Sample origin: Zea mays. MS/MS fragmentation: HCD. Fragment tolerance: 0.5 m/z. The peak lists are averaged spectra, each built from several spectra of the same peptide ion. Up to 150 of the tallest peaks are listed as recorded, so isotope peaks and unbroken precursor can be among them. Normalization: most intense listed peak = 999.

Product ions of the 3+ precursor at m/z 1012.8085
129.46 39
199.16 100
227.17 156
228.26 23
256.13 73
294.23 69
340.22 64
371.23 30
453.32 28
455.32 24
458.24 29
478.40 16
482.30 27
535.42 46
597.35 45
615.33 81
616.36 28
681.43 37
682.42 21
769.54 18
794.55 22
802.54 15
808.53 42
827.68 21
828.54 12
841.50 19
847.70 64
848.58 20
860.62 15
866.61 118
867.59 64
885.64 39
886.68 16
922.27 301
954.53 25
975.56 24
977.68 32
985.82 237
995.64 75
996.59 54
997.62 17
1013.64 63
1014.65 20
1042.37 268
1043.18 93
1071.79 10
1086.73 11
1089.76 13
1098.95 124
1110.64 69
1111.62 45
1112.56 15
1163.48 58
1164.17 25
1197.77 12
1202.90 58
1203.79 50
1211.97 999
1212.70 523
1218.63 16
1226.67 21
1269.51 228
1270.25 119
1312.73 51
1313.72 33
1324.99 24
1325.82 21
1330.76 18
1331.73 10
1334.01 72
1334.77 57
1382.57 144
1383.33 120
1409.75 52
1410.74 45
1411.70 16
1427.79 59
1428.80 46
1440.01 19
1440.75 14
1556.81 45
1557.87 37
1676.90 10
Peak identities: 294.23 y2, 478.40 y4, 535.42 y5, 769.54 y7, 866.61 y8, 995.64 y9, 1110.64 y10, 1312.73 y12, 1409.75 y13, 847.70 y15^2, 985.82 y17^2, 1042.37 y18^2, 1098.95 y19^2, 1211.97 y21^2, 1269.51 y22^2, 1334.01 y23^2, 1382.57 y24^2, 922.27 y24^3, 371.23 b4, 615.33 b6, 954.53 b9, 977.68 y9-H2O, 256.13 b3-H2O, 482.30 b5-H2O, 597.35 b6-H2O, 616.36 b6+i, 867.59 y8+i, 996.59 y9+i, 1111.62 y10+i, 1313.72 y12+i, 1410.74 y13+i
Best candidate: GTDPEDPEIIFERQPSDDEPFSGLAFK (prob. 99%)
PTMs: none
Elemental formula: C135H198N32O48
Theoretical neutral mass: 3035.4036 Da
Explained intensity: 60%
Backbone bonds with an ion: 17 of 26
Residues the ladder does not order: G1-D3, P7-E8, F11-E12, R13-Q14, S16-D17, F21-S22, L24-A25, F26-K27